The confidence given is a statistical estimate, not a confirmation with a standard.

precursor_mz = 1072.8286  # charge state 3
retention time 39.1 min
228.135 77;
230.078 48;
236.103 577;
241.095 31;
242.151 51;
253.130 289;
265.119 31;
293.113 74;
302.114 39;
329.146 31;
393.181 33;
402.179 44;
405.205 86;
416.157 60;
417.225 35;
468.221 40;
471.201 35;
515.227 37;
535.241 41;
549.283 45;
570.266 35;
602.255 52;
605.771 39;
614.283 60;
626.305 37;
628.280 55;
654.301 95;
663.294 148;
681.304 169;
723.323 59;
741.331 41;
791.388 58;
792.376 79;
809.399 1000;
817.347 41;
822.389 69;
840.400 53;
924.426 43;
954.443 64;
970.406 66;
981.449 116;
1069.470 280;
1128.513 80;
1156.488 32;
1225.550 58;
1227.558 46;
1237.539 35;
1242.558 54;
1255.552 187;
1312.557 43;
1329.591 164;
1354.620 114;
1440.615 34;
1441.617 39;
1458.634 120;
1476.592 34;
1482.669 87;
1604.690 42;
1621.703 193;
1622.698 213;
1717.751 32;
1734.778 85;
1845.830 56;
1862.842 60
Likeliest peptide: VH[Oxidation]SQWSVNDWVQIYESNFGDPYRMDK, 0.75; else something unlisted, 0.25
Precursor neutral mass: 3215.464 Da
Assigned peaks: int(VQ) at 228.135, int(ND) at 230.078, int(H[Oxidation]S) at 241.095, int(QI) at 242.151, b2 at 253.130, int(YE-CO) at 265.119, int(YE) at 293.113, int(DW) at 302.114, int(VND) at 329.146, y3 at 393.181, int(SQW) at 402.179, y6^2+ at 405.205, int(NDW) at 416.157, int(PYR) at 417.225, b4 at 468.221, int(VNDW) at 515.227, b9^2+ at 535.241, y4 at 549.283, a5 at 626.305, b10^2+ at 628.280, b5 at 654.301, int(PYRMD) at 663.294, b6-H2O at 723.323, b6 at 741.331, y6-H2O at 791.388, y6-NH3 at 792.376, y6 at 809.399, b7-H2O at 822.389, b7 at 840.400, y7 at 924.426, b8 at 954.443, y8 at 981.449, b9 at 1069.470, y9 at 1128.513, a10 at 1227.558, b10-H2O at 1237.539, y10 at 1242.558, b10 at 1255.552, y11-NH3 at 1312.557, y11 at 1329.591, b11 at 1354.620, y12-H2O at 1440.615, y12-NH3 at 1441.617, y12 at 1458.634, b12 at 1482.669, y13 at 1621.703, y13 iso1 at 1622.698, y14-NH3 at 1717.751, y14 at 1734.778, y15-NH3 at 1845.830, y15 at 1862.842

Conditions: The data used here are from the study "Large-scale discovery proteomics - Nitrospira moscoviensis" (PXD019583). Species sampled: Nitrospira moscoviensis. The sample: strain: M-1; genome: NZ_CP011801.1; material: cells; medium: NOB mineral salts medium with nitrite; setting: membrane bioreactor, steady state; extract: membrane protein fraction (DDM solubilised). Digestion was done with trypsin. Mass spectrometer: Q Exactive.